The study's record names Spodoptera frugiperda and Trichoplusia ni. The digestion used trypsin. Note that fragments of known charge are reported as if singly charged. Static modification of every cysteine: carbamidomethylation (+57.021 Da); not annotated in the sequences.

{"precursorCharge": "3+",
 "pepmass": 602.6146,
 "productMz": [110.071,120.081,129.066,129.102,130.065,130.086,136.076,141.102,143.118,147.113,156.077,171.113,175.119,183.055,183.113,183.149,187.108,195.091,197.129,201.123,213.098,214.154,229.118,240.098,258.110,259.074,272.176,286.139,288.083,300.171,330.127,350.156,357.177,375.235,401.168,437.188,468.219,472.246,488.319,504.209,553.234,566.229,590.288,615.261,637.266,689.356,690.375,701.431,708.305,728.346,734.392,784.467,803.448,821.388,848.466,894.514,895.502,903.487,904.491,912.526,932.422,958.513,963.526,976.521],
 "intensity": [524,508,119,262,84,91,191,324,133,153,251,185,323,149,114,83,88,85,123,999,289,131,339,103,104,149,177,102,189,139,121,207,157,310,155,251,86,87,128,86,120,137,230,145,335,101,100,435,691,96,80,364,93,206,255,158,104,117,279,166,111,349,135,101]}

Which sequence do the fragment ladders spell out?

The neutral mass calculated from the precursor m/z 602.6146 and charge 3+ is 1804.822 Da.

y ladder as read from the C-terminus, with water plus a proton (19.018) as the base:
y1 156.077: +137.059 = H
y2 213.098: +57.021 = G
y3 350.156: +137.058 = H
y4 437.188: +87.032 = S
y5 566.229: +129.041 = E
y6 637.266: +71.037 = A
y7 708.305: +71.039 = A
y8 821.388: +113.083 = L/I
End of the y ladder to MH+: 984.44 = an open gap

b ladder from the N-terminus, baseline proton = 1.007:
b2 171.113: +170.106 = a gap consistent with A + V, or G + L/I
b3 286.139: +115.026 = D
b4 401.168: +115.029 = D
b6 615.261: +214.093 = a gap consistent with D + V
b7 728.346: +113.085 = L/I

From b 728.346, y 821.388 and the neutral mass: 257.10 = a gap consistent with A + W, or C(+57.02) + P, or E + Q

Putting the steps together: [170.106 Da]DD[214.093 Da]L[257.10 Da]LAAESHGH. This is not a full sequence. L is written for L/I.

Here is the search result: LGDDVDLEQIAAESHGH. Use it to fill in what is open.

Gap 170.106 -> LG (170.106)
Gap 214.093 -> VD (214.095)
Gap 257.10 -> EQ (257.101)
Total: 1804.823 Da calculated, 1804.822 Da from the precursor.

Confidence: 99%
Annotation: 156.08 -> y1, 213.10 -> y2, 350.16 -> y3, 437.19 -> y4, 566.23 -> y5, 637.27 -> y6, 708.31 -> y7, 821.39 -> y8, 171.11 -> b2, 286.14 -> b3, 401.17 -> b4, 615.26 -> b6, 728.35 -> b7, 932.42 -> y9-NH3, 143.12 -> a2, 288.08 -> internal GDD, 330.13 -> internal DDV, 110.07 -> immonium H